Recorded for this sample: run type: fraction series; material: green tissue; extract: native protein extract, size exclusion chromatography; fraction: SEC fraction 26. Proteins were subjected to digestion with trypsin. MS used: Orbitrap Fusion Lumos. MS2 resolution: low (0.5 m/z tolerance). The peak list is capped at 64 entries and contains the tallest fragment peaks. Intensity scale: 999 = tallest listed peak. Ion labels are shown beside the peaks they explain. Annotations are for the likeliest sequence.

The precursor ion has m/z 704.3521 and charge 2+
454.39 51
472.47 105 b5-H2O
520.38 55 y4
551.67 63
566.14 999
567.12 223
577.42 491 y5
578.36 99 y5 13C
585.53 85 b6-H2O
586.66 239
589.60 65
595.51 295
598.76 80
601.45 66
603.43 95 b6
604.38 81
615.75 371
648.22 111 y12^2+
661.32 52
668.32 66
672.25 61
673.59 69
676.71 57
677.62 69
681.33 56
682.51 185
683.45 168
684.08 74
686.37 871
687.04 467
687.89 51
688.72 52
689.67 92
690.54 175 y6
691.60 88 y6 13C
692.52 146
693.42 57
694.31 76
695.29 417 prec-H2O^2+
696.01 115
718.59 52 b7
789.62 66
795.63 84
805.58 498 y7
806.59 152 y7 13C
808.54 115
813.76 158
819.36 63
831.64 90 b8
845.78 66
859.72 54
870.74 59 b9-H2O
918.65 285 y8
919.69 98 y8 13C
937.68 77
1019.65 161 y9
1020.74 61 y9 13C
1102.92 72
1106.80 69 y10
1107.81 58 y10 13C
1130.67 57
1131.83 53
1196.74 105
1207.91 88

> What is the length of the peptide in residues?
Peptide length = 13 residues.

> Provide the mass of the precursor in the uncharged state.
1406.690 Da, which is the difference m/z − 1.00728 multiplied by 2.

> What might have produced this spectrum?
#1 ISTSTIDIGDETR | firm

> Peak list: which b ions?
b6, b7 and b8.

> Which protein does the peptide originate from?
DNA/RNA-binding protein Alba-like domain-containing protein (SELMODRAFT_176795, D8S4G7), residues 75 to 87 (not unique: other genes encoding it, 1).

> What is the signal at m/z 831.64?
Ion b8 is the peak at m/z 831.64: the first 8 residues (ISTSTIDI), charge 1+.

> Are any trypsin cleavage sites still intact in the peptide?
The peptide contains none.